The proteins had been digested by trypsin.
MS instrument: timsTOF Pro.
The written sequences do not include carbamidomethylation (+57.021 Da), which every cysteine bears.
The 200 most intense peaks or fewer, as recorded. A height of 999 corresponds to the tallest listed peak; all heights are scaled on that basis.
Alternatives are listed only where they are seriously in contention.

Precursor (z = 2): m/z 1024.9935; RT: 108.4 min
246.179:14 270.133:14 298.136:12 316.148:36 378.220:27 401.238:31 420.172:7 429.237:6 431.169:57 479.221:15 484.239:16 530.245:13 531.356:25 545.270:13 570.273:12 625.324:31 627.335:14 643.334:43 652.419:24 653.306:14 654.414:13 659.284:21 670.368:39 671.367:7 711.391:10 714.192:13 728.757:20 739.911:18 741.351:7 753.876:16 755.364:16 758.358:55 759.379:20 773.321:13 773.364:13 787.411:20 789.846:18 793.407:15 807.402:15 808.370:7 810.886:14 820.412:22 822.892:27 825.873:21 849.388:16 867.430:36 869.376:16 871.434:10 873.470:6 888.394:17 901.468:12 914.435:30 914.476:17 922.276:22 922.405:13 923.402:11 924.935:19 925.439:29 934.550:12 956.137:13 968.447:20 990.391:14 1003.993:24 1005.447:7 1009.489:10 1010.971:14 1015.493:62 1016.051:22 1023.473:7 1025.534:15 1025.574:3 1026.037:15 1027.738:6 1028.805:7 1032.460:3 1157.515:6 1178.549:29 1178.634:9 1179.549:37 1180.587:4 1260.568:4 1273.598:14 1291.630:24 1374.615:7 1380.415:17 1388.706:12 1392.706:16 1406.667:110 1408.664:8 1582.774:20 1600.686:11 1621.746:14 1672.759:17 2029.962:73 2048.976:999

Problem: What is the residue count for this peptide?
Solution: Residues: 18.

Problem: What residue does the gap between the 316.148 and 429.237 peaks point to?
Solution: That is a gap of 113.089, so it matches leucine or isoleucine (L/I) (residue mass 113.084).

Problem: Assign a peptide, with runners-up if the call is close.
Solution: ISDIDVDLYTEDHGVMVK
Probability correct: 0.99

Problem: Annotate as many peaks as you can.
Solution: 246.179: y2 +VK, 670.368: y6, 914.435: y8 +ED, 1015.493: y9 +T, 1178.549: y10 +Y, 1291.630: y11 +L, 1406.667: y12 +D, 810.886: y14^2 +DV, 867.430: y15^2 +I, 924.935: y16^2 +D, 968.447: y17^2 +S, 316.148: b3 +ISD, 429.237: b4 +I, 643.334: b6 +DV, 758.358: b7 +D, 871.434: b8 +L, 1672.759: b15, 1273.598: y11-H2O, 298.136: b3-H2O, 625.324: b6-H2O, 401.238: a4, 2048.976: precursor, 671.367: y6 iso1, 925.439: y16^2 iso1, 1179.549: y10 iso1

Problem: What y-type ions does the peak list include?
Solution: y2, y6, y8, y9, y10, y11, y12, y14, y15, y16 and y17.